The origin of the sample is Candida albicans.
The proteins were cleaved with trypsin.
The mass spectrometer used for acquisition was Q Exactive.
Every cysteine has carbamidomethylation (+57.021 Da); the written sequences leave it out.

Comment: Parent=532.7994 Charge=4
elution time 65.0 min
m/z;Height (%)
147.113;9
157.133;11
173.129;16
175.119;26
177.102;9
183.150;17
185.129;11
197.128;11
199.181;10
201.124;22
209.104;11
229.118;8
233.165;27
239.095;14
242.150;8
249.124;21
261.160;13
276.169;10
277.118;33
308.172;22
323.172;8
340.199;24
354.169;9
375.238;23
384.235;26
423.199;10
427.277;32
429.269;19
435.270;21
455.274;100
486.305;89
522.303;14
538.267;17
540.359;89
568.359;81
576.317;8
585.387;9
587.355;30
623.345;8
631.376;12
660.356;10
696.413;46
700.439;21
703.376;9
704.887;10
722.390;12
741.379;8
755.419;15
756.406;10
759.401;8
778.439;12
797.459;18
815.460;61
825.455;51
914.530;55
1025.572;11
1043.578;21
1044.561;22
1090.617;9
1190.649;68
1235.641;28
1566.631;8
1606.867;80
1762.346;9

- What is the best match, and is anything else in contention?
  IRNALQELFEVDLTPNKK, 99%

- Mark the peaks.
  455.274 [b4] | 540.359 [a5] | 486.305 [y4] | 568.359 [b5] | 1190.649 [y10] | 815.460 [y7] | 914.530 [y8] | 825.455 [b7] | 696.413 [b6] | 277.118 [FE internal] | 427.277 [a4] | 587.355 [y5] | 233.165 [LF-CO internal] | 384.235 [b3] | 340.199 [b6-NH3 2+] | 201.124 [EV-CO internal] | 700.439 [y6] | 249.124 [FE-CO internal] | 1043.578 [y9] | 797.459 [y7-H2O] | 261.160 [LF internal] | 157.133 [AL-CO internal] | 185.129 [AL internal] | 1025.572 [y9-H2O] | 276.169 [b5-NH3 2+] | 147.113 [y1] | 242.150 [LQ internal] | 229.118 [EV internal]

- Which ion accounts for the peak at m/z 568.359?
  Assignment for m/z 568.359: b5, i.e. the first 5 residues (IRNAL), charge 1+.

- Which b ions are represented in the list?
  b3, b4, b5, b6 and b7.